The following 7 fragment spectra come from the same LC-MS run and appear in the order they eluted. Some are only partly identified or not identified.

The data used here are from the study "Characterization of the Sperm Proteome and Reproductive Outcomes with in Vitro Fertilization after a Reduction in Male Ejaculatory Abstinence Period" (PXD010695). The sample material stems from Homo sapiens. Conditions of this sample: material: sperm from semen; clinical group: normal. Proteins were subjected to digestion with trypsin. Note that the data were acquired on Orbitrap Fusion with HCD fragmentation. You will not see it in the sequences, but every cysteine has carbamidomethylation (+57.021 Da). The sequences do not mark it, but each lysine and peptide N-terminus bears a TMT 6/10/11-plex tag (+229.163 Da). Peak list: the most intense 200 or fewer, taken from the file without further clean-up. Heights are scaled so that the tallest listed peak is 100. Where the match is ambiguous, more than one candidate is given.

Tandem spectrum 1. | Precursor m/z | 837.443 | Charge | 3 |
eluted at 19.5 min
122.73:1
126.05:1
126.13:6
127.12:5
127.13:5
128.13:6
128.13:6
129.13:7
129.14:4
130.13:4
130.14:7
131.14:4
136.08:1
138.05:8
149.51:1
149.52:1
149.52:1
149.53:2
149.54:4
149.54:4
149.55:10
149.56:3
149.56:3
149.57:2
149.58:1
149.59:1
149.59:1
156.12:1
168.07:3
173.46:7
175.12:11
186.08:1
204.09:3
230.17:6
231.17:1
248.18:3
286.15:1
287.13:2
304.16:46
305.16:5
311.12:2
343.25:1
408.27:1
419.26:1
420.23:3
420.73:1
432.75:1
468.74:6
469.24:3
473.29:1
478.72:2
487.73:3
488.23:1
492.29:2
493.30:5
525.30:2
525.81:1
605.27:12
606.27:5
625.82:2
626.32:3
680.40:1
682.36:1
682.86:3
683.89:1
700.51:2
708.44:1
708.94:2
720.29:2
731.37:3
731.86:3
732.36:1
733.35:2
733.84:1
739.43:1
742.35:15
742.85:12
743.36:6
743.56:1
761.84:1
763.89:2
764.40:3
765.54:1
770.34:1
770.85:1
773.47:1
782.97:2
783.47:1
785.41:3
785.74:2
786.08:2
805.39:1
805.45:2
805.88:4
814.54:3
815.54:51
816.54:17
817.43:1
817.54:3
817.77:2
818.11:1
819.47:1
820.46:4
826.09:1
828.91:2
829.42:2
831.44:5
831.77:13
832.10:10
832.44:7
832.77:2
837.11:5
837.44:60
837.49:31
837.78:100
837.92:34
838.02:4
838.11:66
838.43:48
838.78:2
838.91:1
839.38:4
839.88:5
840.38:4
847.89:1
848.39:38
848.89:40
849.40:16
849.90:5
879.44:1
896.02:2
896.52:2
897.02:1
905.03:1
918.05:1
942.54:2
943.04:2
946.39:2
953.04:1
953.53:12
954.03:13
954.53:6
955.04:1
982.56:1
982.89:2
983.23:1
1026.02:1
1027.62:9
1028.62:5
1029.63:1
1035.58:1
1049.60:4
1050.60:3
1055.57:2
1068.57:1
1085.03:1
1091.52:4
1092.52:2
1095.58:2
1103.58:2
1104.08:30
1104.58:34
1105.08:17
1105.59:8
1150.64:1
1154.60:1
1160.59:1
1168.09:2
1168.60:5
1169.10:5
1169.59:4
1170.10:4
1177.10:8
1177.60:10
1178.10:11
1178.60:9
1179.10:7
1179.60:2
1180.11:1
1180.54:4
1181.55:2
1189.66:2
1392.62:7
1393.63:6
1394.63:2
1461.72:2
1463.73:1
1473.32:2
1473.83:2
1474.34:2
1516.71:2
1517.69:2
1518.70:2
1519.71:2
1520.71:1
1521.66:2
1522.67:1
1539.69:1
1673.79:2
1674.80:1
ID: IKDPDASKPEDWDER + a sodium ion in place of a proton (+21.982 Da) (site open) 90%
Annotated peaks: reporter (126.13), reporter (127.12), reporter (127.13), reporter (128.13), reporter (128.13), reporter (129.13), reporter (129.14), reporter (130.13), reporter (130.14), reporter (131.14), y1 (175.12), cleaved tag (230.17), cleaved tag M+1 (231.17), y2-H2O (286.15), y2-NH3 (287.13), y2 (304.16), y2 M+1 (305.16), b1 (343.25), b3++ (408.27), int. KD (473.29), b5++ (525.30), b5++ M+1 (525.81), y4 (605.27), y4 M+1 (606.27), b2 (700.51), y5 (720.29), y10++ (731.37), y10++ M+1 (731.86), y10++ M+2 (732.36), b8++ (782.97), b8++ M+1 (783.47), b3 (815.54), b3 M+1 (816.54), b3 M+2 (817.54), precursor-H2O+++ (831.44), precursor-NH3+++ (831.77), precursor-NH3+++ M+1 (832.10), precursor-NH3+++ M+2 (832.44), precursor-NH3+++ M+3 (832.77), precursor+++ (837.44), precursor+++ M+1 (837.78), precursor+++ M+2 (838.11), y12-H2O++ (839.38), y12-NH3++ (839.88), y12-NH3++ M+1 (840.38), y12++ (848.39), y12++ M+1 (848.89), y12++ M+2 (849.40), y12++ M+3 (849.90), b10++ (896.02), b10++ M+1 (896.52), b10++ M+2 (897.02), y7 (946.39), b11++ (953.53), b11++ M+1 (954.03), b11++ M+2 (954.53), b11++ M+3 (955.04), b5 (1049.60), b5 M+1 (1050.60), b13-NH3++ (1095.58), b13++ (1104.08), b13++ M+1 (1104.58), b13++ M+2 (1105.08), b13++ M+3 (1105.59), b14++ (1168.60), b14++ M+1 (1169.10), b14++ M+2 (1169.59), b14++ M+3 (1170.10), b7-H2O (1189.66), y10 (1461.72)

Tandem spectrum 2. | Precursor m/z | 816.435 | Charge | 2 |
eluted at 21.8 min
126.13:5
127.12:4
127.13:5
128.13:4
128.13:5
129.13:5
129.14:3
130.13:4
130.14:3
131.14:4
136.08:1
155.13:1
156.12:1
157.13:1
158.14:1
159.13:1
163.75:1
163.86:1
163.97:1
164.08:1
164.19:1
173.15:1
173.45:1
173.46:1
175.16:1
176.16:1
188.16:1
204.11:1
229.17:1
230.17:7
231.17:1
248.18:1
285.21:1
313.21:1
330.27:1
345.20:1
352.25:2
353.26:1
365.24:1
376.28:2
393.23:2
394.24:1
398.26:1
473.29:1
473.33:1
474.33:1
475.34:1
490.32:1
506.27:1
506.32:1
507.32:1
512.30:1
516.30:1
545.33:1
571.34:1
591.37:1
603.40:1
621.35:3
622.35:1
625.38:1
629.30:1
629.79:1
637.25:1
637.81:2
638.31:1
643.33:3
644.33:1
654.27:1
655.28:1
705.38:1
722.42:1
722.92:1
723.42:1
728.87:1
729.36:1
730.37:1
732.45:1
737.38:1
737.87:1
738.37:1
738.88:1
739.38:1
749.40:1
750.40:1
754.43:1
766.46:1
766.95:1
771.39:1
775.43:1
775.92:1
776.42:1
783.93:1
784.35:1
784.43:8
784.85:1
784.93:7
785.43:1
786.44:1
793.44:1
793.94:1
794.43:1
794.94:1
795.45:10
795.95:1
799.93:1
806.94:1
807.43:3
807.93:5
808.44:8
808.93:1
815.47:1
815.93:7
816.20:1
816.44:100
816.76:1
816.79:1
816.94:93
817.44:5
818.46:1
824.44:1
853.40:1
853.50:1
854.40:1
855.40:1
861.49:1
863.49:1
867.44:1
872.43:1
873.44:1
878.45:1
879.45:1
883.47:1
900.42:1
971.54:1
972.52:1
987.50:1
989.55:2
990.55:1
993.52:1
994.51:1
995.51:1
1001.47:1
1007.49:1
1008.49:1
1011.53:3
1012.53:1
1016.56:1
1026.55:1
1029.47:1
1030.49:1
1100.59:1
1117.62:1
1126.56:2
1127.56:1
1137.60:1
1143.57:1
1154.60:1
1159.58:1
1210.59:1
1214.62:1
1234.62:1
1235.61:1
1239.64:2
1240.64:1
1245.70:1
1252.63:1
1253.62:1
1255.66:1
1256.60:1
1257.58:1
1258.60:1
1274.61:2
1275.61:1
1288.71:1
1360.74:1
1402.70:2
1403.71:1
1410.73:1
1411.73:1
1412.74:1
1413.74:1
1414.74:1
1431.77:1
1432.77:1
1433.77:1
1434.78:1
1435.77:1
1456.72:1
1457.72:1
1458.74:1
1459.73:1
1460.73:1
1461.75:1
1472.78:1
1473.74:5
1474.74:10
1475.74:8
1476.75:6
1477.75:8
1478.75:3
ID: YIDQEELNK with a sodium ion in place of a proton (+21.982 Da) (unlocalised) 90%
Annotated peaks: reporter (126.13), reporter (127.12), reporter (127.13), reporter (128.13), reporter (128.13), reporter (129.13), reporter (129.14), reporter (130.13), reporter (130.14), reporter (131.14), immonium Y (136.08), cleaved tag (230.17), cleaved tag M+1 (231.17), a1 (365.24), y1 (376.28), b1 (393.23), b1 M+1 (394.24), y2-NH3 (473.29), y2 (490.32), y6++ (506.27), b2 (506.32), b2 M+1 (507.32), y3 (603.40), b3 (621.35), b3 M+1 (622.35), b4 (749.40), y4 (754.43), precursor-H2O++ (807.43), precursor-NH3++ (807.93), precursor++ (816.44), precursor++ M+1 (816.94), precursor++ M+2 (817.44), b5 (878.45), b5 M+1 (879.45), y5 (883.47), y6-H2O (993.52), y6-NH3 (994.51), y6-NH3 M+1 (995.51), a6 (1001.47), y6 (1011.53), y6 M+1 (1012.53), b6 (1029.47), y7 (1126.56), y7 M+1 (1127.56), y8 (1239.64), y8 M+1 (1240.64), b8 (1256.60)

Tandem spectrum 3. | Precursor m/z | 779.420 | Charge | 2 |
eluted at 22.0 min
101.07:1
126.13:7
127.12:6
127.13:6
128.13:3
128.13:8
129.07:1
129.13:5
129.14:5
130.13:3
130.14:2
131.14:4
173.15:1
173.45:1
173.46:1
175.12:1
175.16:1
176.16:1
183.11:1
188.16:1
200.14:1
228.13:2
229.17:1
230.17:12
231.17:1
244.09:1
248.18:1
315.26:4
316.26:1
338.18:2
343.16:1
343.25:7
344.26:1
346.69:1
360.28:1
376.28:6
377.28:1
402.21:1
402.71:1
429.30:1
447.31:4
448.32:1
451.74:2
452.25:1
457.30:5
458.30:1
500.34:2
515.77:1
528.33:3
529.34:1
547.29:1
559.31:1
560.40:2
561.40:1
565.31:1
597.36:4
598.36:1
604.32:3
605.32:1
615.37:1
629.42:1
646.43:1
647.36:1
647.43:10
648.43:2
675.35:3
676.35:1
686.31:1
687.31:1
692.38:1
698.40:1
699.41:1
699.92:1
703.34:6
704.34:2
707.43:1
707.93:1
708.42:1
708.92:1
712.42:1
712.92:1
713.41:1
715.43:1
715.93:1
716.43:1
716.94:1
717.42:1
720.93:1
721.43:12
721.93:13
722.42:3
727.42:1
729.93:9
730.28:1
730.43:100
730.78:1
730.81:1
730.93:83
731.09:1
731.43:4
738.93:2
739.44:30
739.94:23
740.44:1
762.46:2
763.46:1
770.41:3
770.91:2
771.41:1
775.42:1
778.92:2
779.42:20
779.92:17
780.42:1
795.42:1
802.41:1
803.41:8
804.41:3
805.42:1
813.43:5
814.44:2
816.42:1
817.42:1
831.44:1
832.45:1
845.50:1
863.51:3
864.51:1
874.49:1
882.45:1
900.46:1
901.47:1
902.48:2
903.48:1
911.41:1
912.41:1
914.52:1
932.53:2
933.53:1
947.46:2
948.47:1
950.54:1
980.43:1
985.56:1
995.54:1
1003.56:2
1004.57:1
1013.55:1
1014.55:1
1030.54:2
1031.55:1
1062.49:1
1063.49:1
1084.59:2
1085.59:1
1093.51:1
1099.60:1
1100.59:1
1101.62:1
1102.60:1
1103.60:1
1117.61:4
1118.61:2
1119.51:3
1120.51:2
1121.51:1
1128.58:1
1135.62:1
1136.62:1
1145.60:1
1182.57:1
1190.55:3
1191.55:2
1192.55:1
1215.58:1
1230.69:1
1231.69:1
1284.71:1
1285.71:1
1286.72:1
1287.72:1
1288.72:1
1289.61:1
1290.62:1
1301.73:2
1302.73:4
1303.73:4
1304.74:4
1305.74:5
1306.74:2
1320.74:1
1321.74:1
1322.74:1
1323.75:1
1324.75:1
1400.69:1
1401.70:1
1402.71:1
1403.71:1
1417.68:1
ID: INAS(ph)TDSLAK 99%
Annotated peaks: reporter (126.13), reporter (127.12), reporter (127.13), reporter (128.13), reporter (128.13), reporter (129.13), reporter (129.14), reporter (130.13), reporter (130.14), reporter (131.14), cleaved tag (230.17), cleaved tag M+1 (231.17), a1 (315.26), a1 M+1 (316.26), b1 (343.25), b1 M+1 (344.26), y1 (376.28), y1 M+1 (377.28), a2 (429.30), y2 (447.31), y2 M+1 (448.32), b2 (457.30), b2 M+1 (458.30), a3 (500.34), b3 (528.33), b3 M+1 (529.34), y9-H3PO4++ (559.31), y3 (560.40), y3 M+1 (561.40), b4-H3PO4 (597.36), b4-H3PO4 M+1 (598.36), y4-H2O (629.42), y4 (647.43), y4 M+1 (648.43), b5-H3PO4 (698.40), b5-H3PO4 M+1 (699.41), precursor-H3PO4++ (730.43), precursor-H3PO4++ M+1 (730.93), precursor-H3PO4++ M+2 (731.43), y5 (762.46), y5 M+1 (763.46), precursor-H2O++ (770.41), precursor-H2O++ M+1 (770.91), precursor-H2O++ M+2 (771.41), precursor++ (779.42), precursor++ M+1 (779.92), precursor++ M+2 (780.42), b6-H3PO4 (813.43), b6-H3PO4 M+1 (814.44), y6-H2O (845.50), y6 (863.51), y6 M+1 (864.51), b7-H3PO4 (900.46), b7-H3PO4 M+1 (901.47), b6 (911.41), b6 M+1 (912.41), y7-H3PO4 (932.53), y7-H3PO4 M+1 (933.53), b7-H2O (980.43), y8-H3PO4 (1003.56), y8-H3PO4 M+1 (1004.57), b8-H3PO4 (1013.55), b8-H3PO4 M+1 (1014.55), b9-H3PO4 (1084.59), b9-H3PO4 M+1 (1085.59), b8-H2O (1093.51), y9-H3PO4 (1117.61), y9-H3PO4 M+1 (1118.61), b9 (1182.57), y9 (1215.58)

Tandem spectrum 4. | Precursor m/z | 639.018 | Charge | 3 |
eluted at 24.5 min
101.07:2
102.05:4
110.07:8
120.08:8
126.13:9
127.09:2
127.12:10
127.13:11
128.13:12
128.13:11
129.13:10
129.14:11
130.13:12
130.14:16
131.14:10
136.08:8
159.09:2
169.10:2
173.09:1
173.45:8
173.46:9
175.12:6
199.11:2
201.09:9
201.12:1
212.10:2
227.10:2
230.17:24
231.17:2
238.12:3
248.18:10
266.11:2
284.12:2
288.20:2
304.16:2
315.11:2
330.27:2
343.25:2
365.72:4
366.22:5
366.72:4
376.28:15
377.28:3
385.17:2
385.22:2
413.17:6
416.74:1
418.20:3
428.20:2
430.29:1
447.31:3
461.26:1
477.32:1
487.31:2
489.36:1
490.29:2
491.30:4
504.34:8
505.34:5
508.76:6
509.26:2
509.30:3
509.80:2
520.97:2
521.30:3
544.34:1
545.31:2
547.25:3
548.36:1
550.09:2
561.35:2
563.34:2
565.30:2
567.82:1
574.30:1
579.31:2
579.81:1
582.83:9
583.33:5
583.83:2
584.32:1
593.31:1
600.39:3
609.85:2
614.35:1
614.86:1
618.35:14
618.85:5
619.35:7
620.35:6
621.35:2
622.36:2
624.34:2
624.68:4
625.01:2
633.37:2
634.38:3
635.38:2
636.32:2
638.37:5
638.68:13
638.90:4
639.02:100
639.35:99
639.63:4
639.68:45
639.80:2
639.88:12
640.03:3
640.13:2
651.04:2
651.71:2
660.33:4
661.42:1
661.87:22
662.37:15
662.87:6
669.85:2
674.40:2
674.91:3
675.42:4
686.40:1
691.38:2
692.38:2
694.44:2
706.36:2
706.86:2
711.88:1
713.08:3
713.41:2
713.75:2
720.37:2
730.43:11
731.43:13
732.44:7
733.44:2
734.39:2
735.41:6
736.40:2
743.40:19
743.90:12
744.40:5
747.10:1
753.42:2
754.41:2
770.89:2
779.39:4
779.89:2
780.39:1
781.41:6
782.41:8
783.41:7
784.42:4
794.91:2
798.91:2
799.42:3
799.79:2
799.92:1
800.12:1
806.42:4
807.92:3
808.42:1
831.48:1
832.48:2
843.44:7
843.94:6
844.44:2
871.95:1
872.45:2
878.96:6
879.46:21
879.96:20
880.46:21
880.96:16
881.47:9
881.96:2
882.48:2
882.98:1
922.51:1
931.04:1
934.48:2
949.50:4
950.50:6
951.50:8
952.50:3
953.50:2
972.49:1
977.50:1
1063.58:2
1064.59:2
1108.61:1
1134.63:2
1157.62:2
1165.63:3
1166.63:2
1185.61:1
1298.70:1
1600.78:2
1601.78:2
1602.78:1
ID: unassigned

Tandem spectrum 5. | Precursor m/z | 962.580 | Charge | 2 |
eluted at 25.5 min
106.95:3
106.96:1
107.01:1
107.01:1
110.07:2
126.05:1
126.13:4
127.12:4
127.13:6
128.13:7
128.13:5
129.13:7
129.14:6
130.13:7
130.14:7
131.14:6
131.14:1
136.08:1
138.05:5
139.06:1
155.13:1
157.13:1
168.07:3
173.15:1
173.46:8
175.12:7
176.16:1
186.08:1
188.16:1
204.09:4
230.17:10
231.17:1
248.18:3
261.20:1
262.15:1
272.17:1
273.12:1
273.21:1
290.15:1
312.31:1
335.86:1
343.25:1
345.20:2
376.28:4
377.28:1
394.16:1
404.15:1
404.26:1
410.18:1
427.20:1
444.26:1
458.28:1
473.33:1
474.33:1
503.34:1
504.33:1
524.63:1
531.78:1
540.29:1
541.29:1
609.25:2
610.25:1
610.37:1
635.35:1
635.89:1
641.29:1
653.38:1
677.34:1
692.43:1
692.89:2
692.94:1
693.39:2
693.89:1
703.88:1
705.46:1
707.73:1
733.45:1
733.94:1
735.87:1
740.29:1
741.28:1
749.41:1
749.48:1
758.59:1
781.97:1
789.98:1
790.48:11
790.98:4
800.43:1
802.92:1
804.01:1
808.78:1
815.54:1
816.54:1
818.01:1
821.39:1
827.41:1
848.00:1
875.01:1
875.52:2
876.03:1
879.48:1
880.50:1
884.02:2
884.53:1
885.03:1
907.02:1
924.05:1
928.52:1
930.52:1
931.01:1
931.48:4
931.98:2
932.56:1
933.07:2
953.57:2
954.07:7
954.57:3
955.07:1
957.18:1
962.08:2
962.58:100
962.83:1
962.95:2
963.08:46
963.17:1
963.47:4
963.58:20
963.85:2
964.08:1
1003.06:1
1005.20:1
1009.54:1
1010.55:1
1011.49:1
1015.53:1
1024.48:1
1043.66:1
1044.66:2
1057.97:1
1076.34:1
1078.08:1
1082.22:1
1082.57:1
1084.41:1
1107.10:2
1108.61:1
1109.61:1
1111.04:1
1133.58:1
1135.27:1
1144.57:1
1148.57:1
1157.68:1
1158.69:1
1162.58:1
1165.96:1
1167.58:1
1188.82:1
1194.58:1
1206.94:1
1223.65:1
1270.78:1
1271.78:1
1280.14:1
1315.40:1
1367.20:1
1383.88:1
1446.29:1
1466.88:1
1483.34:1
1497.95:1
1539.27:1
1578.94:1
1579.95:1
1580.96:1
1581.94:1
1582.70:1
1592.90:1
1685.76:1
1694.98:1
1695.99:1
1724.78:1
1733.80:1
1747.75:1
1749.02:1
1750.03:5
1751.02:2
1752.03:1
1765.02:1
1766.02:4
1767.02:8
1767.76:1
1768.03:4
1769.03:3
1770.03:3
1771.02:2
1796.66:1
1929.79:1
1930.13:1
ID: DLKVENILLHDR as its M+1 isotope 99%
Annotated peaks: immonium H (110.07), reporter (126.13), reporter (127.12), reporter (127.13), reporter (128.13), reporter (128.13), reporter (129.13), reporter (129.14), reporter (130.13), reporter (130.14), reporter (131.14), reporter (131.14), y1 (175.12), cleaved tag (230.17), cleaved tag M+1 (231.17), y2-NH3 (273.12), y2 (290.15), b1 (345.20), y3-NH3 (410.18), y3 (427.20), b2 (458.28), y4 (540.29), y4 M+1 (541.29), y5-H2O (635.35), b7++ (635.89), y5 (653.38), b8++ (692.43), y11++ (789.98), y11++ M+1 (790.48), y11++ M+2 (790.98), b3 (815.54), b3 M+1 (816.54), y7 (880.50), precursor-NH3++ (953.57), precursor-NH3++ M+1 (954.07), precursor-NH3++ M+2 (954.57), precursor-NH3++ M+3 (955.07), precursor++ (962.08), precursor++ M+1 (962.58), precursor++ M+2 (963.08), precursor++ M+3 (963.58), y8 (1009.54), y8 M+1 (1010.55), b5 (1043.66), b5 M+1 (1044.66), y9 (1108.61), y9 M+1 (1109.61), b6 (1157.68), b6 M+1 (1158.69), b7 (1270.78), b7 M+1 (1271.78), y11 (1578.94), y11 M+1 (1579.95), b11 (1749.02), b11 M+1 (1750.03), b11 M+2 (1751.02), b11 M+3 (1752.03)

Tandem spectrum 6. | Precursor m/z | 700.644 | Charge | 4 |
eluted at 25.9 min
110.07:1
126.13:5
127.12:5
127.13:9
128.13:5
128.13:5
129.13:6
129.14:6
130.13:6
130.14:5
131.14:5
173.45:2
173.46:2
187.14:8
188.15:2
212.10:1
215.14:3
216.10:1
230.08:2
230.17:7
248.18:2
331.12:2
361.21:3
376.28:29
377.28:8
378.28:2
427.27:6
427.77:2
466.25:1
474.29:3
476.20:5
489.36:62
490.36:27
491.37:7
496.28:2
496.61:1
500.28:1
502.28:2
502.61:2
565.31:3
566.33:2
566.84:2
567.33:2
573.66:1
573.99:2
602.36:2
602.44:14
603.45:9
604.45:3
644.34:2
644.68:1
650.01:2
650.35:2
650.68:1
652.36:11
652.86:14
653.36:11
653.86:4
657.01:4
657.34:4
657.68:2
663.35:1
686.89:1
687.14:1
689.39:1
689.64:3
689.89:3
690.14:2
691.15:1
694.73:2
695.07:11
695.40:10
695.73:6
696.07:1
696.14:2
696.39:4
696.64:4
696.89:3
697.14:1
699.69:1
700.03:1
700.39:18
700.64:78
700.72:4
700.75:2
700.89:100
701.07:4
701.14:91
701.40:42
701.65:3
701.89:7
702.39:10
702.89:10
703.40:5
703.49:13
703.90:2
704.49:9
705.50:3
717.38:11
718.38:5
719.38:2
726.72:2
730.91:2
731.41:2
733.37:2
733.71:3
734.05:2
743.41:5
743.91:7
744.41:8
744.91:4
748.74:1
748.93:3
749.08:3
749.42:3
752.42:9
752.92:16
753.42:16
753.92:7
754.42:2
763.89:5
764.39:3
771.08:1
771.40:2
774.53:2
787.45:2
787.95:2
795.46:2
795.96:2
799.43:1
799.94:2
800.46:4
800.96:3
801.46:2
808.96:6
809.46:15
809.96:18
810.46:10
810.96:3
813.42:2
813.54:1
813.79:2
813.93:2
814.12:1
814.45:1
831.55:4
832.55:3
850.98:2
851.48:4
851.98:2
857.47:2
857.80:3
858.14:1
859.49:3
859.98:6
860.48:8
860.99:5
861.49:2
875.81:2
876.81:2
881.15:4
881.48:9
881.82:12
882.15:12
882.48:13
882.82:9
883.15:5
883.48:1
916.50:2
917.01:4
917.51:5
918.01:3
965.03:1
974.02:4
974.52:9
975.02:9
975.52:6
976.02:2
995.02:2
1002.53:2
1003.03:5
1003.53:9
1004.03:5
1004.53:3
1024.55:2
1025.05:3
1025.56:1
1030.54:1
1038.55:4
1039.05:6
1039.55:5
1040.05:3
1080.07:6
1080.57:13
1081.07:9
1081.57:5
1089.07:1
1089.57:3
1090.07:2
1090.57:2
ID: MIQDGKGDVTITNDGATILK with a sodium ion in place of a proton (+21.982 Da); the site is not settled 90%
Annotated peaks: reporter (126.13), reporter (127.12), reporter (127.13), reporter (128.13), reporter (128.13), reporter (129.13), reporter (129.14), reporter (130.13), reporter (130.14), reporter (131.14), int. TI-CO (187.14), int. TI-CO M+1 (188.15), int. TI (215.14), int. TN (216.10), cleaved tag (230.17), b1 (361.21), y1 (376.28), y1 M+1 (377.28), y1 M+2 (378.28), b2 (474.29), y2 (489.36), y2 M+1 (490.36), y2 M+2 (491.37), b6++ (566.33), b6++ M+1 (566.84), b6++ M+2 (567.33), y3 (602.44), y3 M+1 (603.45), y3 M+2 (604.45), b8++ (652.36), b8++ M+1 (652.86), b8++ M+2 (653.36), b8++ M+3 (653.86), y16+++ (695.07), y16+++ M+1 (695.40), y16+++ M+2 (695.73), y16+++ M+3 (696.07), precursor-H2O++++ (696.14), precursor-NH3++++ (696.39), precursor-NH3++++ M+1 (696.64), precursor-NH3++++ M+2 (696.89), precursor-NH3++++ M+3 (697.14), precursor++++ (700.64), precursor++++ M+1 (700.89), precursor++++ M+2 (701.14), precursor++++ M+3 (701.40), y4 (703.49), y4 M+1 (704.49), y4 M+2 (705.50), b4 (717.38), b4 M+1 (718.38), b4 M+2 (719.38), b10-H2O++ (743.41), b10-H2O++ M+1 (743.91), b10-H2O++ M+2 (744.41), b10-H2O++ M+3 (744.91), y12++ (748.93), b10++ (752.42), b10++ M+1 (752.92), b10++ M+2 (753.42), b10++ M+3 (753.92), y5 (774.53), b11++ (808.96), y6-H2O (813.54), y19+++ (813.79), y19+++ M+1 (814.12), y19+++ M+2 (814.45), y6 (831.55), y6 M+1 (832.55), b12++ (859.49), b13++ (916.50), b13++ M+1 (917.01), b13++ M+2 (917.51), b13++ M+3 (918.01)

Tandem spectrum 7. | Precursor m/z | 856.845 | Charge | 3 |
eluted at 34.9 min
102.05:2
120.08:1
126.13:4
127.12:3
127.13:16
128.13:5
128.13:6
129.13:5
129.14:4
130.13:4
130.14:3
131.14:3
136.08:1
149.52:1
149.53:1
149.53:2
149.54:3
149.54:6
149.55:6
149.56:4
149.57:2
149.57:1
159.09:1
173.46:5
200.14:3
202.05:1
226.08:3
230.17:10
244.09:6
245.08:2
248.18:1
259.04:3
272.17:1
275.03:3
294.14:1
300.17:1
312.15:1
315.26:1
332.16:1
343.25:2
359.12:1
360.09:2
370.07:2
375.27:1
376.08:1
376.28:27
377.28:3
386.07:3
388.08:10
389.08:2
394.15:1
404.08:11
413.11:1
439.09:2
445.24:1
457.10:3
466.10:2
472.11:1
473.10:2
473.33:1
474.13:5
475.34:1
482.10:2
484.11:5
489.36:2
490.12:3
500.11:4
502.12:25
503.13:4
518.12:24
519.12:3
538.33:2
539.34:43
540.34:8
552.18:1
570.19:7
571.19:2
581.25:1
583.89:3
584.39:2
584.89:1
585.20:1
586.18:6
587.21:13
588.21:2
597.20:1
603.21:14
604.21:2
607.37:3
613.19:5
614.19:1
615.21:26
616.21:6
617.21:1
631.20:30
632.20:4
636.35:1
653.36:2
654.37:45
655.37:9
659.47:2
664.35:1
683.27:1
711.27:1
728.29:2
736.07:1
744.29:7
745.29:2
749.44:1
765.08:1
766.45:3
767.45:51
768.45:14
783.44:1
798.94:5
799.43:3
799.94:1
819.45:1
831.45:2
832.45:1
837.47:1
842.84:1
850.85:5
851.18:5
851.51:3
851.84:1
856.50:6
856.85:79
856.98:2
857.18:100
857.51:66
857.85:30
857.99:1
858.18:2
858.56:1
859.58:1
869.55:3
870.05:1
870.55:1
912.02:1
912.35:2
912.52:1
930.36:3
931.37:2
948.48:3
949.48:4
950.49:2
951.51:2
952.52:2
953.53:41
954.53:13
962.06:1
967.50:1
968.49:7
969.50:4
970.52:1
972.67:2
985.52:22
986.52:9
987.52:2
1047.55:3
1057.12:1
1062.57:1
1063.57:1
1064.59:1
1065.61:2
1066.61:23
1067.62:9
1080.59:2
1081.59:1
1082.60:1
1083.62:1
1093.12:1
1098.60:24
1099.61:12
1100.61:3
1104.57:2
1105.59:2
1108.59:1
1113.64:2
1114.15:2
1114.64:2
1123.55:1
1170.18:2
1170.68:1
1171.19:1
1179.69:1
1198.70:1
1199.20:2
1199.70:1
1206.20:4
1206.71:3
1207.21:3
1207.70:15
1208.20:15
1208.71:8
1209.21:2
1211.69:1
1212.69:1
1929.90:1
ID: unknown